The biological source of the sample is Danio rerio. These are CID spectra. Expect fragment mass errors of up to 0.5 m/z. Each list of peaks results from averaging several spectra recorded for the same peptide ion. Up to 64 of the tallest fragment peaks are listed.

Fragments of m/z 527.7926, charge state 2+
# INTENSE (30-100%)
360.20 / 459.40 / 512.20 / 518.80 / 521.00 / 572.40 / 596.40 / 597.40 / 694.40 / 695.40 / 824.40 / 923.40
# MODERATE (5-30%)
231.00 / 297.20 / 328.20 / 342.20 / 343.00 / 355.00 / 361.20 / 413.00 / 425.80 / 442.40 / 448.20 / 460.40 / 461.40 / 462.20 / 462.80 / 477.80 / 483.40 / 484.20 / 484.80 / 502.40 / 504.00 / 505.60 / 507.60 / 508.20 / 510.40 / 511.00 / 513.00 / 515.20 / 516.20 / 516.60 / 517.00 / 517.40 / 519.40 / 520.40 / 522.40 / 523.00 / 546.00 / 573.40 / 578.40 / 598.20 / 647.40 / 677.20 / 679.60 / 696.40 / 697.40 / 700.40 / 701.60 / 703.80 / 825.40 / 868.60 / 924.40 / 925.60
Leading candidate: DAPAQIVEVL (confidence 0.99)
Chemical formula: C47H79N11O16; Explained intensity: 60%; Cleavages seen: 7 of 9; Order not fixed by the main ion series: D1-A2, P3-A4
Ion assignments:
- 231.00: y2
- 342.20: y3-18
- 355.00: b4
- 360.20: y3
- 361.20: y3 isotope
- 442.40: y4-17
- 459.40: y4
- 460.40: y4 isotope
- 483.40: b5
- 484.20: b5 isotope
- 518.80: p-18^2+
- 572.40: y5
- 573.40: y5 isotope
- 578.40: b6-18
- 596.40: b6
- 597.40: b6 isotope
- 677.20: b7-18
- 695.40: b7
- 696.40: b7 isotope
- 700.40: y6
- 824.40: b8
- 825.40: b8 isotope
- 868.60: y8
- 923.40: b9
- 924.40: b9 isotope